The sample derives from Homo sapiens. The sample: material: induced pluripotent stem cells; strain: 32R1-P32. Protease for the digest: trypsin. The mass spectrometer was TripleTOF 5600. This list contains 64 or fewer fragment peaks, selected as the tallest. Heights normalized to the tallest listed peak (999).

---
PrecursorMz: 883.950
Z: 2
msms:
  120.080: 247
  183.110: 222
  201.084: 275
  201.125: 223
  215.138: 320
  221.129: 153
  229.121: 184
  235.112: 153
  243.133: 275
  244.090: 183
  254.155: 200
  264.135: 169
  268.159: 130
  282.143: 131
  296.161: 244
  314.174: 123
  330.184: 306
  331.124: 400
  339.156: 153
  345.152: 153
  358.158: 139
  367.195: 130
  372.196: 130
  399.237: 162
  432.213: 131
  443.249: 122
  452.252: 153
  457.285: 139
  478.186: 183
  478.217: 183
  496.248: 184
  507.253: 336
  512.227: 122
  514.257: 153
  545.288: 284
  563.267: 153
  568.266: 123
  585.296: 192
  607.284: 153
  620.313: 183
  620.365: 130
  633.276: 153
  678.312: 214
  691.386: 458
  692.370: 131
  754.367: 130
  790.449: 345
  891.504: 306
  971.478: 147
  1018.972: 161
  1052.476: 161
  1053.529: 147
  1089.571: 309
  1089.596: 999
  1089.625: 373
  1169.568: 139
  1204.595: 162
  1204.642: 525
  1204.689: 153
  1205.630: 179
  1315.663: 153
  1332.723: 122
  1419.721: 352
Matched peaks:
507.253 y4
691.386 y6 +AL
790.449 y7 +V
891.504 y8 +T
1089.596 y10 +PT
1204.642 y11 +D
1419.721 y13 +SQ
201.125 b2 +VT
678.312 b6
1315.663 y12-NH3
183.110 b2-H2O
330.184 b3-H2O
331.124 internal SQD
120.080 imm(F)
Interpretation: VTFSQDPTTVALC[Carbamidomethyl]ISK [near certain]
Modified residues: carbamidomethylation on C13 | Elemental formula: C77H127N19O26S | Theoretical neutral mass: 1765.8920 Da | Bonds covered: 8 of 15 | Species: Homo sapiens | Observed mass: 1765.885 Da | Order not fixed by the main ion series: V1-T2, S4-Q5, P7-T8, A11-L12, C13-K16